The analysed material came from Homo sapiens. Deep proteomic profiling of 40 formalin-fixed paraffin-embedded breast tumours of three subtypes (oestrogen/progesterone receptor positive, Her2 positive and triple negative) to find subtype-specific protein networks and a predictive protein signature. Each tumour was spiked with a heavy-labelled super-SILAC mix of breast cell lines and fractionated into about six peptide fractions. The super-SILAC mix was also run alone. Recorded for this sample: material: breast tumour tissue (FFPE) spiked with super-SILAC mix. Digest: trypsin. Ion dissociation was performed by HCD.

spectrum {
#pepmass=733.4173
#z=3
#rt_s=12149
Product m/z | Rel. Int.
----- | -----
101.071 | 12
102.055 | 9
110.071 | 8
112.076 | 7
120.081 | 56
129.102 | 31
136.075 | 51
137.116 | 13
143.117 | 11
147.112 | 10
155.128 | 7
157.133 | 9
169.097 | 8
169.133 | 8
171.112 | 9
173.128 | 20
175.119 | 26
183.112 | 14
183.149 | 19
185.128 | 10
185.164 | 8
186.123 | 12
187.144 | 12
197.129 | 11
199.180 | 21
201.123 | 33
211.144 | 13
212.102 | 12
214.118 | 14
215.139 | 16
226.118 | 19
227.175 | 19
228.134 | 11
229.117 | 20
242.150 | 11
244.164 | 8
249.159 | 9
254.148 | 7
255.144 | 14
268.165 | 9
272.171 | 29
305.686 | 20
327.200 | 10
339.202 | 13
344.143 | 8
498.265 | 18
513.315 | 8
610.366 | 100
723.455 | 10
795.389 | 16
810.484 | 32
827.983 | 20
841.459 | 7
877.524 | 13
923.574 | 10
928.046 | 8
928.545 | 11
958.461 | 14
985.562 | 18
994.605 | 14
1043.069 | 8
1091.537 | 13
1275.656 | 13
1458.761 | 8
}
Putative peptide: LDDTVYLRDIALSLPQLPR
ID confidence: 99%
Mods: none | Elemental formula: C99H164N26O30 | Mass error: +8.8 ppm | Bond coverage: 14 of 18 | From protein: FAST kinase domain-containing protein 2, mitochondrial (FASTKD2, Q9NYY8)
Fragment assignments:
101.071 Imm-Q
136.075 Imm-Y
157.133 int(IA-CO)
175.119 y1
183.149 int(LP-CO)
185.128 int(IA)
201.123 a2
211.144 int(LP)
226.118 int(PQ)
229.117 b2
242.150 int(QL)
255.144 y2-NH3
272.171 y2
305.686 y5 2+
339.202 int(LPQ)
344.143 b3
513.315 y4
610.366 y5
723.455 y6
810.484 y7
827.983 y14 2+
877.524 y15 2+
923.574 y8
928.046 y16 2+
928.545 y16 2+ isotope
985.562 y17 2+
994.605 y9
1043.069 y18 2+
1091.537 b9
1275.656 b11
1458.761 b13-NH3